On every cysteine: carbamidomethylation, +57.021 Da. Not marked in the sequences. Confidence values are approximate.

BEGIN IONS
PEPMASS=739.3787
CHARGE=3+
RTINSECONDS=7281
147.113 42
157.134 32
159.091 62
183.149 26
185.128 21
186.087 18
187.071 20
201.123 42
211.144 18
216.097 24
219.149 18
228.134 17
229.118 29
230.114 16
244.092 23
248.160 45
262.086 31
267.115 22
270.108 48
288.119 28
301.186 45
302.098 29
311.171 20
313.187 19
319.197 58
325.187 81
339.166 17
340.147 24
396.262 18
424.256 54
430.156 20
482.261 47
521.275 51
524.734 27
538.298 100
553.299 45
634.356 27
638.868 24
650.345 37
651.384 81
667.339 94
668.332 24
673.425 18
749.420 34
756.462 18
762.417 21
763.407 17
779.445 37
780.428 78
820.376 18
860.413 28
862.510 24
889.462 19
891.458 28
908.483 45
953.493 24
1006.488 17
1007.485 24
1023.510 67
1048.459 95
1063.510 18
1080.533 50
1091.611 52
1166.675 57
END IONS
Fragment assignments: 147.113 y1, 248.160 y2, 319.197 y3, 482.261 y4, 553.299 y5, 667.339 y6, 780.428 y7, 908.483 y8, 1023.510 y9, 211.144 b2, 325.187 b3, 424.256 b4, 538.298 b5, 651.384 b6, 779.445 b7, 1080.533 b10, 301.186 y3-H2O, 891.458 y8-NH3, 1006.488 y9-NH3, 521.275 b5-NH3, 634.356 b6-NH3, 762.417 b7-NH3, 1063.510 b10-NH3, 183.149 a2, 396.262 a4, 186.087 int QG, 187.071 int GE, 201.123 int DL-CO, 216.097 int DQ-CO, 228.134 int LN, 229.118 int DL, 244.092 int DQ, 302.098 int GED, 430.156 int QGED
Putative IDs:
#1 PLNVNIQGEDLDQLNAYATK - 0.99
Modifications: none | Elemental formula: C96H154N26O34 | Theoretical neutral mass: 2215.1121 Da | Error: +1.0 ppm | Bond coverage: 16 of 19 | Measured neutral mass: 2215.114 Da | Order not fixed by the main ion series: P1-L2, G8-D10

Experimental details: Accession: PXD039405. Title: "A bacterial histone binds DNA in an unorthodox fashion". Sample details: organism: Bdellovibrio bacteriovorus; material: cells; extract: whole cell extract; method: Q Exactive, HCD, 120 min gradient. The peptides result from digestion with trypsin. The data were collected using HCD fragmentation.